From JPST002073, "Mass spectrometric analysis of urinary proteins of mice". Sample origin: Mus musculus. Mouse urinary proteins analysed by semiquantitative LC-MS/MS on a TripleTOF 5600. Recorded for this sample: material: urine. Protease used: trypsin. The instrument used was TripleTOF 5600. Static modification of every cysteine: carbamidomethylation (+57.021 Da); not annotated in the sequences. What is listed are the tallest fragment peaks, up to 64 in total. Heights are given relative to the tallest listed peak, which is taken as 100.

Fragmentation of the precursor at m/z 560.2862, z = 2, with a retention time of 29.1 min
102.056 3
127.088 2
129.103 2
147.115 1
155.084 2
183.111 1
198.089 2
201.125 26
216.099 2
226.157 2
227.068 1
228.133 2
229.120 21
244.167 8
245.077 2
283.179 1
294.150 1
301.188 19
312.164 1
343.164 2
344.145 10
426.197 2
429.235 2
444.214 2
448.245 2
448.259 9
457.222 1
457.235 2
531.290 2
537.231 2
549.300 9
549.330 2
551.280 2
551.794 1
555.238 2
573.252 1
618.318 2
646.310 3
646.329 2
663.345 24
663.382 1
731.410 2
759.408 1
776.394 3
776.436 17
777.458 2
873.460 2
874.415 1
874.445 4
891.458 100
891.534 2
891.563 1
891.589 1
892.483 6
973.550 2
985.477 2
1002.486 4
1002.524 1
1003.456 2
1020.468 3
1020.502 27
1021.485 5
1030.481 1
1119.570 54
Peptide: VEDLNTFGPK (prob. 0.99)
Mods: none; Theoretical neutral mass: 1118.5608 Da; Precursor mass error: -2.6 ppm; Share of listed intensity explained: 87%; Bonds covered: 9 of 9; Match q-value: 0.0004; Order not fixed by the main ion series: none
Fragment assignments: y1+ = 147.115, y2+ = 244.167, y3+ = 301.188, y4+ = 448.259, y5+ = 549.300, y6+ = 663.345, y7+ = 776.436, y8+ = 891.458, y9+ = 1020.502, b2+ = 229.120, b3+ = 344.145, b4+ = 457.235, y1-H2O+ = 129.103, y2-H2O+ = 226.157, y3-H2O+ = 283.179, y5-H2O+ = 531.290, y6-NH3+ = 646.329, y7-NH3+ = 759.408, y8-H2O+ = 873.460, y8-NH3+ = 874.445, y9-H2O+ = 1002.486, y9-NH3+ = 1003.456, a2+ = 201.125, a4+ = 429.235, p-H2O++ = 551.280, p+ = 1119.570, int(GP-CO) = 127.088, int(GP) = 155.084, int(NT-H2O) = 198.089, int(NT) = 216.099, int(ED-H2O) = 227.068, int(ED) = 245.077, int(DLN) = 343.164, int(DLNT) = 444.214, imm(E) = 102.056